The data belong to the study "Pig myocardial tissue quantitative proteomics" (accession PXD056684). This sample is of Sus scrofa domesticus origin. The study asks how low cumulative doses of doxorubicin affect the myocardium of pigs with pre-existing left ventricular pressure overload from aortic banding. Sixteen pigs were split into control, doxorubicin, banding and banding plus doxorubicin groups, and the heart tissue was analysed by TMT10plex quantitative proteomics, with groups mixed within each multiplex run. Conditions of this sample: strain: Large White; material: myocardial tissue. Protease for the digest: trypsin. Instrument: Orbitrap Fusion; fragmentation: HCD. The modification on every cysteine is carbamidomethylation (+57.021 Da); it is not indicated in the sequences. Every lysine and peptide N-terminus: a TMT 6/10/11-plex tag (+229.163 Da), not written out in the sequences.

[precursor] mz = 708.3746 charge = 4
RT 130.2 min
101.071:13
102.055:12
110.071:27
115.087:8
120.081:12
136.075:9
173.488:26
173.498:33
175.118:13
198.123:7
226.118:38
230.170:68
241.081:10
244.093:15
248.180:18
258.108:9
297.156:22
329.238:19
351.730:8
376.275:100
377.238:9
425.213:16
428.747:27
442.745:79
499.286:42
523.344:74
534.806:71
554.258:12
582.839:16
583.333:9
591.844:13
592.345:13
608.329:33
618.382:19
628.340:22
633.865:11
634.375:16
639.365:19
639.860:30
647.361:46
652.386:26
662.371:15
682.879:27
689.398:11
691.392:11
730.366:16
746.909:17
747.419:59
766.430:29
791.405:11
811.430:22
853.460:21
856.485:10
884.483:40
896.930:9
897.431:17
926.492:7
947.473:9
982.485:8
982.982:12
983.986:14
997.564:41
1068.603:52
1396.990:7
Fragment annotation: [(376.275, "y(1)+ +K"), (523.344, "y(2)+ +F"), (652.386, "y(3)+ +E"), (766.430, "y(4)+ +N"), (853.460, "y(5)+ +S"), (377.238, "b(1)+ +F"), (618.382, "b(3)+ +LQ"), (747.419, "b(4)+ +E"), (884.483, "b(5)+ +H"), (442.745, "b(5)++"), (997.564, "b(6)+ +L"), (499.286, "b(6)++"), (1068.603, "b(7)+ +A"), (534.806, "b(7)++"), (583.333, "b(8)++ +P"), (647.361, "b(9)++ +Q"), (682.879, "b(10)++ +A"), (746.909, "b(11)++ +Q"), (811.430, "b(12)++ +E"), (634.375, "y(3)-H2O+"), (856.485, "a(5)+"), (198.123, "int PQ-CO"), (226.118, "int PQ"), (244.093, "int DQ"), (258.108, "int QE"), (297.156, "int APQ"), (425.213, "int PQAQ"), (554.258, "int PQAQE"), (101.071, "imm(Q)"), (102.055, "imm(E)"), (110.071, "imm(H)"), (120.081, "imm(F)"), (230.170, "cleaved tag")]
First choice: FLQEHLAPQAQEIDQSNEFK
Estimated confidence: secure
Other candidates: none in contention
Formula: C121[13C]8H198N30[15N]2O39; Precursor mass error: -0.4 ppm; Intensity explained: 69%; Bonds covered: 16 of 19; Residues the ladder does not order: L2-Q3, I13-Q15